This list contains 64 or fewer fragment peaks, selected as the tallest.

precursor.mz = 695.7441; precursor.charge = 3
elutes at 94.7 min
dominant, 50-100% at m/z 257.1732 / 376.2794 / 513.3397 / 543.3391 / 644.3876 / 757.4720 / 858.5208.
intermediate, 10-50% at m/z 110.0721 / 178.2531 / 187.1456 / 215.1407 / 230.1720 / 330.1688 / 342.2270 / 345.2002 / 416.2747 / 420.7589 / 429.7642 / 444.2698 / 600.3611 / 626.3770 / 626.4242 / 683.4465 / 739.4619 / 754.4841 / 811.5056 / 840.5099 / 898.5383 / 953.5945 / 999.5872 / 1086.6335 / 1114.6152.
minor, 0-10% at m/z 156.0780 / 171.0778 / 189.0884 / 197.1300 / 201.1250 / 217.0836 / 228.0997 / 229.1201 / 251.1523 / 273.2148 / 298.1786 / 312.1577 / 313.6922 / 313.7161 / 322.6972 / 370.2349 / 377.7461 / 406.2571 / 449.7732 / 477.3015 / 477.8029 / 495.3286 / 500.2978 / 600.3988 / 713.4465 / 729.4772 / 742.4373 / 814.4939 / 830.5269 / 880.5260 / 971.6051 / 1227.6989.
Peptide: [TMT6plex]-DVVTLTLDTSGAGLHK[TMT6plex] [low]; or [TMT6plex]-DVVTLTIDTSGAGLHK[TMT6plex] [low]
Fragment matches for the first candidate: 376.2794 = y1, 513.3397 = y2, 257.1732 = y2++, 626.4242 = y3, 313.7161 = y3++, 683.4465 = y4, 342.2270 = y4++, 754.4841 = y5, 377.7461 = y5++, 811.5056 = y6, 406.2571 = y6++, 898.5383 = y7, 449.7732 = y7++, 999.5872 = y8, 500.2978 = y8++, 1114.6152 = y9, 1227.6989 = y10, 345.2002 = b1, 444.2698 = b2, 543.3391 = b3, 644.3876 = b4, 757.4720 = b5, 858.5208 = b6, 971.6051 = b7, 1086.6335 = b8, 495.3286 = y2-H2O, 880.5260 = y7-H2O, 626.3770 = b4-H2O, 739.4619 = b5-H2O, 840.5099 = b6-H2O, 953.5945 = b7-H2O, 416.2747 = a2, 729.4772 = a5, 830.5269 = a6, 171.0778 = internal-TS-H2O, 187.1456 = internal-TL-CO, 189.0884 = internal-TS, 197.1300 = internal-TL-H2O, 201.1250 = internal-VT, 215.1407 = internal-TL, 217.0836 = internal-DT, 229.1201 = internal-LD, 251.1523 = internal-LH, 312.1577 = internal-TLD-H2O, 330.1688 = internal-TLD, 110.0721 = Imm-H, 230.1720 = tag ion

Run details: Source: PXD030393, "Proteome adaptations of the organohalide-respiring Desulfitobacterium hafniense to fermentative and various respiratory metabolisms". The specimen is from Desulfitobacterium hafniense DCB-2. Sample details: strain: DCB-2; material: cells; extract: OFF-Gel peptide fraction; fraction: 05. Proteolysis was carried out with trypsin. The mass spectrometer used was Orbitrap Fusion Lumos, with HCD as the fragmentation method.